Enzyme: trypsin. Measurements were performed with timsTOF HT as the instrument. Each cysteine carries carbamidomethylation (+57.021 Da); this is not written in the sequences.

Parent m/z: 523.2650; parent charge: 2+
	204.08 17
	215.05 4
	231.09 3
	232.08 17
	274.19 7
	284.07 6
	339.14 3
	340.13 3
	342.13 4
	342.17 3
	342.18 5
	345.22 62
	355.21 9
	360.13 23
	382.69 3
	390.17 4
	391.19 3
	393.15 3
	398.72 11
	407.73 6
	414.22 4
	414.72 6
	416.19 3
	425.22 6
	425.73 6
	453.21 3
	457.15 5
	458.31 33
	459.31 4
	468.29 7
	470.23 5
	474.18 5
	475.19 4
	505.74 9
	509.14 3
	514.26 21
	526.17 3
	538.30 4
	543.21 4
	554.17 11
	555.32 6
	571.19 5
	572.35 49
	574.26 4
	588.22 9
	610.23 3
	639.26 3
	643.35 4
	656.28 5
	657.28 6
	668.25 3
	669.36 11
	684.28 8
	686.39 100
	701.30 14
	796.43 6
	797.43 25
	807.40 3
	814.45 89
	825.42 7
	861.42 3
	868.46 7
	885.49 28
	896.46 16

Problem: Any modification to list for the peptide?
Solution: Negative.

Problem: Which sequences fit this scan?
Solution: CAQNNIAVR, 99%

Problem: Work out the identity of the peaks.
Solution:
204.08	a2
232.08	b2
274.19	y2
342.13	b3-H2O
345.22	y3
360.13	b3
407.73	y7++
457.15	b4-NH3
458.31	y4
474.18	b4
514.26	prec-H2O++
555.32	y5-NH3
571.19	b5-NH3
572.35	y5
588.22	b5
669.36	y6-NH3
684.28	b6-NH3
686.39	y6
701.30	b6
797.43	y7-NH3
814.45	y7
868.46	y8-NH3
885.49	y8